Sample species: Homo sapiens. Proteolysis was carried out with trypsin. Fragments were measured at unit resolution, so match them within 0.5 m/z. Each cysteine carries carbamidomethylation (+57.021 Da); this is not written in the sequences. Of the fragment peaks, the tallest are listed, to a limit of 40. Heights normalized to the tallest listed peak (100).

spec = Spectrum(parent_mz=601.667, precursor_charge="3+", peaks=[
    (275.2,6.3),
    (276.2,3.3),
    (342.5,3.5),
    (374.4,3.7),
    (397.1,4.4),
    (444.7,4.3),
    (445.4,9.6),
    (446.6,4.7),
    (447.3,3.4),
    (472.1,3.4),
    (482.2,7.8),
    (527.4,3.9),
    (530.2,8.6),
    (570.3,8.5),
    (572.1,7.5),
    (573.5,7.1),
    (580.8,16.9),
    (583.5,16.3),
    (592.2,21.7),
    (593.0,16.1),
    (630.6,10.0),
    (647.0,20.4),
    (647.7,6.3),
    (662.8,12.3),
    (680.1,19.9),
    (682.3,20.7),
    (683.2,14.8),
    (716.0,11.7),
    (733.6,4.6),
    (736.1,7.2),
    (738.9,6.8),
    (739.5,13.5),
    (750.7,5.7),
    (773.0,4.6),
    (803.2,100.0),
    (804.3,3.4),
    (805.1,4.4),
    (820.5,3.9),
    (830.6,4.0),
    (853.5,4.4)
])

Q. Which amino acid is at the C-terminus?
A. Arginine, R.

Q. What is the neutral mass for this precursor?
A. It is 1801.979 Da, since (m/z − 1.00728) × 3 gives that value.

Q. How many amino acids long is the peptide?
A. 17 residues.

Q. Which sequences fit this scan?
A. VVGALASQDYRVVAAQR 99%

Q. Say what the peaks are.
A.
ion	m/z
y4	445.4
y11++	647.0
y12++	682.3
y13++	738.9
y15++	803.2
b11++	580.8
b12++	630.6
b13++	680.1

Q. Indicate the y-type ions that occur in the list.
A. y4, y11, y12, y13 and y15.

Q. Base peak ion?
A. The peak at m/z 803.2 is assigned to y15++, which represents the last 15 residues (GALASQDYRVVAAQR), charge 2+.

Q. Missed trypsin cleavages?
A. Count: 1. Location: after R11.

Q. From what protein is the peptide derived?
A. Ataxin-1-like (ATXN1L, P0C7T5), residues 340 to 356.